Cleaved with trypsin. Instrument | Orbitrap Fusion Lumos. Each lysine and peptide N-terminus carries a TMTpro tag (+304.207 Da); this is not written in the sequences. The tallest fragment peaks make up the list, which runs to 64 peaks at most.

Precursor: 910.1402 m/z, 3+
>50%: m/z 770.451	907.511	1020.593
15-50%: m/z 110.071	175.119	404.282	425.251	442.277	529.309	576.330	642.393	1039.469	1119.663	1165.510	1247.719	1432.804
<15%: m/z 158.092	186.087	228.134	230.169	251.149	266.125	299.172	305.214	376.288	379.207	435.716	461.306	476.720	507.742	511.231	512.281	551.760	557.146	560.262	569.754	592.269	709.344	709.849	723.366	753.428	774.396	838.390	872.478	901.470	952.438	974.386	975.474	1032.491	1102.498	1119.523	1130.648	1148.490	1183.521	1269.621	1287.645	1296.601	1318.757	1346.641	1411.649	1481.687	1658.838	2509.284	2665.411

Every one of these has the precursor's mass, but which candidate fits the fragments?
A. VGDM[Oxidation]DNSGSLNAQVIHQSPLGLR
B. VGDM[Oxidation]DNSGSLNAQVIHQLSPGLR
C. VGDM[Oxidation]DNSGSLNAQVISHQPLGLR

B fits best. Match counts for b and y ions: 19 for A, 21 for B and 17 for C.

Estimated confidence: high
Peak labels: y1 at 175.119, y4 at 442.277, y5 at 529.309, y6 at 642.393, y7 at 770.451, y8 at 907.511, y9 at 1020.593, y10 at 1119.663, y11 at 1247.719, y12 at 1318.757, y13 at 1432.804, b1 at 404.282, b2 at 461.306, b3 at 576.330, b4 at 723.366, b5 at 838.390, b6 at 952.438, b7 at 1039.469, b9 at 1183.521, b10 at 1296.601, b12 at 1481.687, y1-NH3 at 158.092, y4-NH3 at 425.251, y5-NH3 at 512.281, y7-NH3 at 753.428, b5-CH4SO at 774.396, b7-CH4SO at 975.474, b8-CH4SO at 1032.491, b9-CH4SO at 1119.523, b9-H2O at 1165.510, b11-CH4SO at 1346.641, a1 at 376.288, NA internal at 186.087, LN internal at 228.134, IH internal at 251.149, HQ internal at 266.125, LNA internal at 299.172, IHQ internal at 379.207, Imm-H at 110.071, intact tag at 305.214